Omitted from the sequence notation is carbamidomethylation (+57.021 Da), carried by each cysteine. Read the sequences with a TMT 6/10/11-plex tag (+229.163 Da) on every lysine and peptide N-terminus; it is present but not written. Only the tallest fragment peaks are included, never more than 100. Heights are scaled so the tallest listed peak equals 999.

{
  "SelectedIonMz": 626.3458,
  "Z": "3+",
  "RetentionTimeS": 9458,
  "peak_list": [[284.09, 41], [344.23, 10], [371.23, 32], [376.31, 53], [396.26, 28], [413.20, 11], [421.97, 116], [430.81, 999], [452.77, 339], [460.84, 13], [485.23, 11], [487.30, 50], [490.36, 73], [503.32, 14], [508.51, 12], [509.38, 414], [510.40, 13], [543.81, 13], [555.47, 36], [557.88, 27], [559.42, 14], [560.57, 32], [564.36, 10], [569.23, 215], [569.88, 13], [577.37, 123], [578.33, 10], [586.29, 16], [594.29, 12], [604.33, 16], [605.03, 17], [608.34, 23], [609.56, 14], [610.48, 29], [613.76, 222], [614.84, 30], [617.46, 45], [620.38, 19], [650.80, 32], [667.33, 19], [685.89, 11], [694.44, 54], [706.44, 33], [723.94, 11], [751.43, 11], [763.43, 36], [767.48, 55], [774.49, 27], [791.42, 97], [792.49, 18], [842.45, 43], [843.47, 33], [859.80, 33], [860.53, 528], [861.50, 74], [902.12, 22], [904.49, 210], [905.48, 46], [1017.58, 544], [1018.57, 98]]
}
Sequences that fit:
#1 GPMFELLPGESNK (99%)
Modifications: only the fixed ones | Formula: C79[13C]8H139N17[15N]2O24S | Mass error: -0.8 ppm | Explained intensity: 77% | Backbone bonds with an ion: 9 of 12 | Organism: Homo sapiens | Observed mass: 1876.016 Da
Labelled peaks: 376.31 y1, 421.97 y6-H2O++, 430.81 y6++, 452.77 b6++, 490.36 y2, 509.38 b7++, 557.88 b8++, 577.37 y3, 578.33 y3 13C, 608.34 y9++, 650.80 b10++, 694.44 b11++, 706.44 y4, 763.43 y5, 791.42 b5, 792.49 b5 13C, 842.45 y6-H2O, 860.53 y6, 861.50 y6 13C, 904.49 b6, 905.48 b6 13C, 1017.58 b7, 1018.57 b7 13C

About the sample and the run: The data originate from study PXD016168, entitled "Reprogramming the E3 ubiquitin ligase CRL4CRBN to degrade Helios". The sample under study is from Homo sapiens. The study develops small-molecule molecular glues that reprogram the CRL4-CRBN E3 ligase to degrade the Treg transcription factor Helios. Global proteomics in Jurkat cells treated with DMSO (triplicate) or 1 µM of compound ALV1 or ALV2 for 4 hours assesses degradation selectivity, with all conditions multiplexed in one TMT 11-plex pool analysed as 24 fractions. The proteins were cleaved with trypsin. Spectra were acquired by CID fragmentation; the instrument was Orbitrap Fusion Lumos. Fragment tolerance: 0.5 m/z.